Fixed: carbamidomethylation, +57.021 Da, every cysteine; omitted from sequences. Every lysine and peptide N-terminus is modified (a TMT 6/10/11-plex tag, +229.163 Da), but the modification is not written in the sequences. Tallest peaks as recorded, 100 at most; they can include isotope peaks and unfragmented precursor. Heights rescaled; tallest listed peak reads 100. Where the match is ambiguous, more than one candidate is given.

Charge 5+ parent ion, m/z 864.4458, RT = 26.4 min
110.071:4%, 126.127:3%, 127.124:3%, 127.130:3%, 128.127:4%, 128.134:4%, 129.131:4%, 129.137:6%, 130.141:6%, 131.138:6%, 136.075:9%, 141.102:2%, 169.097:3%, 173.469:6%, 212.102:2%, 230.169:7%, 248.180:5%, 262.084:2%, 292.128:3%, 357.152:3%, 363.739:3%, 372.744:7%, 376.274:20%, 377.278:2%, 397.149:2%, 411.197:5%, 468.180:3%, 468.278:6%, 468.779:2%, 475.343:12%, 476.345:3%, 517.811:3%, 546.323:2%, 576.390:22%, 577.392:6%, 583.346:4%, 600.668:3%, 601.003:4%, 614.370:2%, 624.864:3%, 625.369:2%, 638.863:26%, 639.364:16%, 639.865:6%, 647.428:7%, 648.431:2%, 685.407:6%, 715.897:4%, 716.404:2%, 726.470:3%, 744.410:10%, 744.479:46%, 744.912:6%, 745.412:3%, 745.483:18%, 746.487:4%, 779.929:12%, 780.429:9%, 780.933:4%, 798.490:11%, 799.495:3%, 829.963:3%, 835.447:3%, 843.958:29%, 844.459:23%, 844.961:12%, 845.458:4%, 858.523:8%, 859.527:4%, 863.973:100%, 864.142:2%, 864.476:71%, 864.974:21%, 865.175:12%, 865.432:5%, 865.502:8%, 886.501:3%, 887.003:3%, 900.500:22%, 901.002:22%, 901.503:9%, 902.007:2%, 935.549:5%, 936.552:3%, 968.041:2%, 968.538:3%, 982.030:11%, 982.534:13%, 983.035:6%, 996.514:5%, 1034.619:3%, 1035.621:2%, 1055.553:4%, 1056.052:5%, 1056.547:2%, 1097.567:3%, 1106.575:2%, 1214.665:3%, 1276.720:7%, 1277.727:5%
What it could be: {"AEAIALHVGGQPGGAQLYM[+15.9949]TCYQLTVEGGGNANPATVK": 0.99}
Modifications: oxidation on M19; Matched intensity: 68%; Backbone bonds with an ion: 21 of 37; Organism: Chaetomium thermophilum; Observed mass: 4317.193 Da
What each peak is:
  110.071 imm H
  126.127 reporter ion
  127.124 reporter ion
  127.130 reporter ion
  128.127 reporter ion
  128.134 reporter ion
  129.131 reporter ion
  129.137 reporter ion
  130.141 reporter ion
  131.138 reporter ion
  136.075 imm Y
  141.102 internal PA-CO
  169.097 internal PA
  212.102 internal NP
  230.169 cleaved tag
  262.084 internal TC
  292.128 internal YQ
  357.152 internal GNAN
  363.739 y5-H2O++
  372.744 y5++
  376.274 y1
  377.278 y1 isotope
  411.197 internal PGGAQ
  468.278 b7++
  468.779 b7++ isotope
  475.343 y2
  476.345 y2 isotope
  517.811 b8++
  546.323 b9++
  576.390 y3
  577.392 y3 isotope
  614.370 b4
  638.863 b11++
  639.364 b11++ isotope
  639.865 b11++ 2nd isotope
  647.428 y4
  648.431 y4 isotope
  685.407 b5
  715.897 b13++
  716.404 b13++ isotope
  726.470 y5-H2O
  744.410 b14++
  744.479 y5
  744.912 b14++ isotope
  745.412 b14++ 2nd isotope
  745.483 y5 isotope
  746.487 y5 2nd isotope
  779.929 b15++
  780.429 b15++ isotope
  780.933 b15++ 2nd isotope
  798.490 b6
  799.495 b6 isotope
  835.447 b16-NH3++
  843.958 b16++
  844.459 b16++ isotope
  844.961 b16++ 2nd isotope
  845.458 b16++ 3rd isotope
  858.523 y6
  859.527 y6 isotope
  900.500 b17++
  901.002 b17++ isotope
  901.503 b17++ 2nd isotope
  902.007 b17++ 3rd isotope
  935.549 b7
  936.552 b7 isotope
  982.030 b18++
  982.534 b18++ isotope
  983.035 b18++ 2nd isotope
  1034.619 b8
  1035.621 b8 isotope
  1055.553 b19++
  1056.052 b19++ isotope
  1056.547 b19++ 2nd isotope
  1097.567 b20-NH3++
  1214.665 y11
  1276.720 b11
  1277.727 b11 isotope

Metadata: This sample is of Thermochaetoides thermophila origin. Cleaved with trypsin. Setup: Q Exactive Plus, HCD.